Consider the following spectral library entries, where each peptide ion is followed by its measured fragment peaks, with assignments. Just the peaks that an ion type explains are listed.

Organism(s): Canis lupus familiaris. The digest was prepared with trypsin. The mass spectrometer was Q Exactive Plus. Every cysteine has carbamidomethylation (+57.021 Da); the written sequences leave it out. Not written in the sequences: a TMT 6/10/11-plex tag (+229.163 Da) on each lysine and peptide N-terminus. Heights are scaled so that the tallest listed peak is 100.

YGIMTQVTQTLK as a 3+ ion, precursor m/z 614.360
picco 230.170 int. 100 "tag ion"
picco 136.076 int. 69 "imm. Y"
picco 376.276 int. 53 "y1"
picco 104.053 int. 45 "imm. M"
picco 694.384 int. 39 "b4"
picco 101.071 int. 33 "imm. Q"
picco 563.340 int. 32 "b3"
picco 489.360 int. 24 "y2"
picco 590.409 int. 24 "y3"
picco 923.486 int. 21 "b6"
picco 819.516 int. 15 "y5"
picco 450.255 int. 12 "b2"
picco 777.418 int. 11 "b5-18"
picco 795.425 int. 10 "b5"
picco 535.346 int. 9 "a3"
picco 718.470 int. 7 "y4"
picco 393.235 int. 6 "b1"
picco 895.497 int. 6 "a6"
Est. probability: 99%

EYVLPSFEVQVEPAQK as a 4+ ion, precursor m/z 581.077
picco 621.345 int. 100 "b3"
picco 734.428 int. 78 "b4"
picco 522.276 int. 76 "b2"
picco 672.424 int. 74 "y4"
picco 120.081 int. 67 "imm. F"
picco 376.275 int. 49 "y1"
picco 504.334 int. 45 "y2"
picco 230.170 int. 41 "tag ion"
picco 575.372 int. 38 "y3"
picco 359.212 int. 36 "b1"
picco 461.203 int. 34 "int. PSFE"
picco 336.715 int. 29 "y4^2"
picco 102.055 int. 24 "imm. E"
picco 141.102 int. 22 "int. PA-28"
picco 593.349 int. 22 "a3"
picco 101.071 int. 21 "imm. Q"
picco 228.134 int. 18 "int. VQ"
picco 277.118 int. 18 "int. FE"
picco 169.097 int. 15 "int. PA"
picco 900.511 int. 15 "y14^2"
picco 487.308 int. 14 "y2-17"
picco 167.082 int. 13 "int. PS-18"
picco 185.092 int. 13 "int. PS"
picco 314.149 int. 12 "int. PSF-18"
picco 494.281 int. 12 "a2"
picco 688.328 int. 11 "int. PSFEVQ"
picco 211.108 int. 9 "int. EV-18"
picco 560.276 int. 9 "int. PSFEV"
picco 339.166 int. 9 "int. EVQ-18"
picco 331.218 int. 9 "a1"
picco 801.471 int. 8 "y5"
picco 918.516 int. 8 "b6"
picco 1194.625 int. 8 "b8"
picco 157.098 int. 8 "int. PS-28"
picco 620.345 int. 7 "y9-17^2"
picco 235.107 int. 7 "int. SF"
picco 332.161 int. 7 "int. PSF"
picco 207.113 int. 7 "int. SF-28"
picco 364.151 int. 6 "int. SFE"
picco 357.175 int. 6 "int. EVQ"
picco 136.076 int. 6 "imm. Y"
picco 297.156 int. 6 "int. PAQ"
picco 200.139 int. 6 "int. VQ-28"
picco 229.118 int. 6 "int. EV"
picco 706.431 int. 6 "a4"
picco 244.158 int. 5 "y2-17^2"
picco 783.453 int. 5 "y5-18"
picco 201.123 int. 5 "int. EV-28"
picco 376.186 int. 5 "int. FEV"
picco 486.321 int. 4 "y2-18"
picco 558.343 int. 4 "y3-17"
Est. probability: 99%

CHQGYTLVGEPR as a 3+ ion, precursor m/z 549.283
picco 272.172 int. 100 "y2"
picco 230.170 int. 58 "tag ion"
picco 136.076 int. 56 "imm. Y"
picco 527.260 int. 54 "b2"
picco 356.674 int. 52 "b4^2"
picco 255.145 int. 47 "y2-17"
picco 328.163 int. 44 "b3^2"
picco 110.072 int. 43 "imm. H"
picco 390.201 int. 41 "b1"
picco 175.119 int. 32 "y1"
picco 557.304 int. 31 "y5"
picco 101.071 int. 30 "imm. Q"
picco 479.724 int. 28 "b6-18^2"
picco 458.236 int. 25 "y4"
picco 499.265 int. 24 "a2"
picco 771.435 int. 18 "y7"
picco 362.206 int. 15 "a1"
picco 348.160 int. 13 "b4-17^2"
picco 158.092 int. 13 "y1-17"
picco 187.144 int. 12 "int. TL-28"
picco 264.133 int. 11 "b2^2"
picco 712.339 int. 10 "b4"
picco 112.087 int. 10 "imm. R-17"
picco 991.521 int. 9 "y9"
picco 438.207 int. 8 "b5^2"
picco 488.730 int. 7 "b6^2"
picco 655.323 int. 7 "b3"
picco 215.139 int. 6 "int. TL"
picco 934.507 int. 6 "y8"
picco 102.055 int. 5 "imm. E"
Est. probability: 99%

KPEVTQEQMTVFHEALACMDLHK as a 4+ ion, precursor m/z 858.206
picco 110.072 int. 100 "imm. H"
picco 376.276 int. 72 "y1"
picco 230.170 int. 57 "tag ion"
picco 513.336 int. 44 "y2"
picco 699.904 int. 44 "b8^2"
picco 120.081 int. 38 "imm. F"
picco 806.942 int. 33 "b10-18^2"
picco 715.047 int. 29 "b14^3"
picco 815.948 int. 28 "b10^2"
picco 738.726 int. 27 "b15^3"
picco 635.875 int. 24 "b7^2"
picco 626.419 int. 22 "y3"
picco 587.428 int. 20 "b1"
picco 1103.555 int. 20 "y7"
picco 571.355 int. 19 "b6^2"
picco 765.421 int. 18 "b9^2"
picco 1032.516 int. 18 "y6"
picco 856.478 int. 17 "b11-18^2"
picco 407.265 int. 16 "b3^2"
picco 257.170 int. 15 "y2^2"
picco 741.447 int. 15 "y4"
picco 939.022 int. 12 "b12^2"
picco 872.487 int. 12 "y5"
picco 865.484 int. 11 "b11^2"
picco 267.108 int. 10 "int. HE"
picco 777.394 int. 10 "y11^2"
picco 285.134 int. 9 "int. FH"
picco 1287.687 int. 9 "y9"
picco 507.327 int. 9 "b5^2"
picco 1216.645 int. 8 "y8"
picco 414.174 int. 8 "int. FHE"
picco 776.423 int. 8 "b16^3"
picco 853.948 int. 8 "parent-17^4"
picco 101.071 int. 8 "imm. Q"
picco 935.472 int. 8 "b20^3"
picco 456.799 int. 7 "b4^2"
picco 1416.720 int. 7 "y10"
picco 672.034 int. 7 "b13^3"
picco 133.043 int. 6 "imm. C(cam)"
picco 294.217 int. 6 "b1^2"
Est. probability: 99%

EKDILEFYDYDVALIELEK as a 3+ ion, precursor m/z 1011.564
picco 945.483 int. 100 "b11^2"
picco 230.170 int. 90 "tag ion"
picco 806.436 int. 71 "b9^2"
picco 376.275 int. 68 "y1"
picco 593.859 int. 53 "b6^2"
picco 136.076 int. 49 "imm. Y"
picco 416.253 int. 44 "b3^2"
picco 1030.545 int. 43 "b13^2"
picco 667.388 int. 36 "b7^2"
picco 747.447 int. 36 "y4"
picco 120.081 int. 31 "imm. F"
picco 860.528 int. 30 "y5"
picco 505.318 int. 27 "y2"
picco 618.400 int. 25 "y3"
picco 995.014 int. 19 "b12^2"
picco 1044.641 int. 18 "y7"
picco 973.614 int. 14 "y6"
picco 529.336 int. 13 "b5^2"
picco 831.498 int. 12 "b3"
picco 279.098 int. 12 "int. YD"
picco 748.926 int. 10 "b8^2"
picco 102.055 int. 7 "imm. E"
Est. probability: 99%

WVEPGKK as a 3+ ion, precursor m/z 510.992
picco 230.170 int. 100 "tag ion"
picco 444.308 int. 31 "y4^2"
picco 376.275 int. 23 "y1"
picco 416.249 int. 21 "b1"
picco 644.365 int. 18 "b3"
picco 887.608 int. 11 "y4"
picco 515.319 int. 10 "b2"
picco 558.363 int. 10 "y6^2"
picco 388.254 int. 8 "a1"
picco 508.830 int. 5 "y5^2"
picco 159.092 int. 5 "imm. W"
picco 499.823 int. 4 "y5-18^2"
picco 616.369 int. 3 "a3"
picco 102.055 int. 2 "imm. E"
picco 487.321 int. 2 "a2"
Est. probability: 98%